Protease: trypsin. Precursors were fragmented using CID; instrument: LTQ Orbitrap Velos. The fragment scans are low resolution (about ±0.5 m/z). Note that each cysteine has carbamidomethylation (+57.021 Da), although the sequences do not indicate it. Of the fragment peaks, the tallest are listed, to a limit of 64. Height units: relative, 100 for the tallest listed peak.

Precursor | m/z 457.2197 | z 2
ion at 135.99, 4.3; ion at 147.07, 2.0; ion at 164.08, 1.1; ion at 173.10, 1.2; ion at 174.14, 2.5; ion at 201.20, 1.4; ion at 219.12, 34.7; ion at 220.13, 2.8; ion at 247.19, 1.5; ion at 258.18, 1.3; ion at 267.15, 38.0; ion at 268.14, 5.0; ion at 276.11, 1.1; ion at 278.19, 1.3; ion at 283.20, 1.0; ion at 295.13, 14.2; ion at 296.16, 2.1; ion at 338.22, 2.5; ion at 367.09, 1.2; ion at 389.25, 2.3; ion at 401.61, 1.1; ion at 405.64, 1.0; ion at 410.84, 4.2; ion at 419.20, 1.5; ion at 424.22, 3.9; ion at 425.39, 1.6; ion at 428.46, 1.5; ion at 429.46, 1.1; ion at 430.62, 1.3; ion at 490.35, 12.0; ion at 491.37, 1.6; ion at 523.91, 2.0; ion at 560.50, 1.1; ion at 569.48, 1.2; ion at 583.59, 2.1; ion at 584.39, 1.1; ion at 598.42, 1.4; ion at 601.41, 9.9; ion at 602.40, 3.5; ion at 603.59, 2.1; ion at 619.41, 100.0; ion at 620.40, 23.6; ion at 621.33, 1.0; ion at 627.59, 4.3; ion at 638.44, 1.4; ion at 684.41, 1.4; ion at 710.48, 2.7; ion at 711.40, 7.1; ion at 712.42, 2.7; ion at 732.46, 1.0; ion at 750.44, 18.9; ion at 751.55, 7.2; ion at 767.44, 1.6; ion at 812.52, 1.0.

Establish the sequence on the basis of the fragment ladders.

Precursor m/z 457.2197 at 2+ works out to 912.425 Da neutral mass.

y ladder, read from the C-terminal end, beginning with water plus a proton (19.018):
y1 147.07: +128.05 = K/Q
y3 389.25: +242.18 = a gap consistent with E + L/I, or K/Q + N
y4 490.35: +101.10 = T
y5 619.41: +129.06 = E
y6 750.44: +131.03 = M
Difference between MH+ and the last y ion: 162.99 = Y

b series (read from the N-terminus; start 1.007, a proton):
b2 295.13: +294.12 = a gap consistent with F + F, or F + M(+15.99), or M + Y, or M(+15.99) + M(+15.99)
b3 424.22: +129.09 = E

From these steps alone: YMET[242.18 Da](K/Q).

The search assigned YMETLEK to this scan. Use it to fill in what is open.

242.18: LE, 242.127 by calculation
Total: 912.426 Da calculated, 912.425 Da from the precursor.

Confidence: 99%
Ions assigned: 147.07: y1 | 267.15: a2 | 295.13: b2 | 389.25: y3 | 424.22: b3 | 490.35: y4 | 491.37: y4 isotope | 601.41: y5-H2O | 619.41: y5 | 620.40: y5 isotope | 750.44: y6 | 751.55: y6 isotope